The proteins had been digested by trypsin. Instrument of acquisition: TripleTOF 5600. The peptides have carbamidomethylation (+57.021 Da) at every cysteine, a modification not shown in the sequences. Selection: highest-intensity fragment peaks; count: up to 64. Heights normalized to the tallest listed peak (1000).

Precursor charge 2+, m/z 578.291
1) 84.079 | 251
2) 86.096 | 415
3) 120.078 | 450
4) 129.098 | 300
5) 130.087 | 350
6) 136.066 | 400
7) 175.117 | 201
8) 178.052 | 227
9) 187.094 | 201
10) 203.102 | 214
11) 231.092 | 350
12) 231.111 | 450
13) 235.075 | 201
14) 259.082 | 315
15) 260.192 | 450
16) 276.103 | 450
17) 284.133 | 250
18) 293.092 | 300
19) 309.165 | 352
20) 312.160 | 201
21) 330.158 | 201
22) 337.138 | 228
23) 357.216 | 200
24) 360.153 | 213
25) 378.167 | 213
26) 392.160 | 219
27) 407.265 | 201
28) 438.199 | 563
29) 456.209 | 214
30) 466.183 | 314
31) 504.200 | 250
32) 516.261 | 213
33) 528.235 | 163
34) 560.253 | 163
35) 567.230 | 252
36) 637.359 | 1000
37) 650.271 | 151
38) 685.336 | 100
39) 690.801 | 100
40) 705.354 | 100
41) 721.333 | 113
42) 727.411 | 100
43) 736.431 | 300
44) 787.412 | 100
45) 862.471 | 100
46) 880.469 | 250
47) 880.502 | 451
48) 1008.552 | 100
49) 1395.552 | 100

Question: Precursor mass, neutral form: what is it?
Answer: Applying (m/z − 1.00728) × 2 yields 1154.567 Da.

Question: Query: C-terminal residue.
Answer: It is lysine (K).

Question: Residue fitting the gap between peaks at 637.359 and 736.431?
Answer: For a gap of 99.072, the match is valine (V), with residue mass 99.068.

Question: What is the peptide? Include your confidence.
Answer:
1. M[Oxidation]QGSVTEFLK, high

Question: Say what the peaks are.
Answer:
86.096 imm L/I
130.087 y1-NH3
276.103 b2
378.167 internal TEF
407.265 y3
637.359 y5
736.431 y6
862.471 y8-H2O
880.469 y8
1008.552 y9